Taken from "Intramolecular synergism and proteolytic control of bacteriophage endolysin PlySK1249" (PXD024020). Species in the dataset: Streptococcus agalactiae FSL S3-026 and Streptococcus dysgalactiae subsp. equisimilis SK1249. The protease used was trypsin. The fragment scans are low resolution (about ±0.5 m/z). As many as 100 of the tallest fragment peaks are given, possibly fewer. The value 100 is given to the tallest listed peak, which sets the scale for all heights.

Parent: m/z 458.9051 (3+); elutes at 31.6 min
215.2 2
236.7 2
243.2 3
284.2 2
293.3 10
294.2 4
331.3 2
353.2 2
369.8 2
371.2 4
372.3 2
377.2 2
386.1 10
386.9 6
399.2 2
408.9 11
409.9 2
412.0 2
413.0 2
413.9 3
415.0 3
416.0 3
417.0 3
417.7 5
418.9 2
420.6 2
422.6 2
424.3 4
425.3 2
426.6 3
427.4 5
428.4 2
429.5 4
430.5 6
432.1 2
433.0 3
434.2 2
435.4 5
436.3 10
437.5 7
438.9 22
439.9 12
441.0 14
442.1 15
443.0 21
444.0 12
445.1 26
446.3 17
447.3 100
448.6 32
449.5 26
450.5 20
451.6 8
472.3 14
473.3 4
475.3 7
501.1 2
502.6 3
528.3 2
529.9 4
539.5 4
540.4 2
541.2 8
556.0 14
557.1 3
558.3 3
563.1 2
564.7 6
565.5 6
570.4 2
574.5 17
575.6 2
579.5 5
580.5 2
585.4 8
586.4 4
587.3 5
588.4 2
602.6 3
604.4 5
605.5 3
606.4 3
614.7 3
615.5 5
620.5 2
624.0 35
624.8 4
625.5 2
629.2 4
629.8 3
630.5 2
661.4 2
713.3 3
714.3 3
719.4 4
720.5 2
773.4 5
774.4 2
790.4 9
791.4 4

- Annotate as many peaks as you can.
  {"624.0": "y11²⁺", "574.5": "y10²⁺", "472.3": "y4", "293.3": "y5²⁺", "386.1": "y7²⁺", "790.4": "b7", "585.4": "y5", "604.4": "b5", "473.3": "y4 M+1", "371.2": "y3", "791.4": "b7 M+1", "661.4": "b6"}

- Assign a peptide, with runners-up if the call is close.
  KVFNDGEITSHK
Confidence in the match: 99%

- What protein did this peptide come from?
  Predicted membrane protein (NCTC8185_01131, A0A837KXQ9, Streptococcus agalactiae), residues 243 to 254 (not unique: other genes encoding it, 4).

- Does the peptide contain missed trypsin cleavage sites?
  No cut occurred after K1, so the count is 1.

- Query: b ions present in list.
  b5, b6 and b7.

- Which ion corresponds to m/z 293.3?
  m/z 293.3 is y5²⁺: the last 5 residues (ITSHK), charge 2+.